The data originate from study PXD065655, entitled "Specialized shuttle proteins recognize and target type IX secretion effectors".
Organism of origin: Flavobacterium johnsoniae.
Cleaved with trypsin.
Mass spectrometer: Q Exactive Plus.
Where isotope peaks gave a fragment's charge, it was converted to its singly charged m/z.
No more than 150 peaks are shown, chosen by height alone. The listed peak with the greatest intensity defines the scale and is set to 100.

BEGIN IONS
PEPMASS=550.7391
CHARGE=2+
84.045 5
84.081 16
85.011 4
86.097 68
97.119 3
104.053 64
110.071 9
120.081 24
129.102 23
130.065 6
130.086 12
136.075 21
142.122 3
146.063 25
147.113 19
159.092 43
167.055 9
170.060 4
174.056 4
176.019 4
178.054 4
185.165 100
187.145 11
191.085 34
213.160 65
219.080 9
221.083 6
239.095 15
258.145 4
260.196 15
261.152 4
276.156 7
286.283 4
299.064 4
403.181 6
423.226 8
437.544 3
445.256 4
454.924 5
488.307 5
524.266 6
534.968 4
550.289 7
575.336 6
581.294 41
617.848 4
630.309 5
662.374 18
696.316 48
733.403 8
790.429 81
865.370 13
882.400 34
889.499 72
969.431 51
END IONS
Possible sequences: {"MSWDGTFEK": "99%"}
Modifications: none; Formula: C49H69N11O16S; Mass error: -0.7 ppm; Share of listed intensity explained: 43%; Species: Flavobacterium johnsoniae; Neutral mass: 1099.464 Da
Assignments:
84.045 → immonium E-H2O
84.081 → immonium K-NH3
104.053 → immonium M
120.081 → immonium F
129.102 → y1-H2O
130.086 → y1-NH3
147.113 → y1
159.092 → immonium W
191.085 → a2
219.080 → b2
258.145 → y2-H2O
276.156 → y2
423.226 → y3
524.266 → y4
581.294 → y5
696.316 → y6
865.370 → y7-NH3
882.400 → y7
969.431 → y8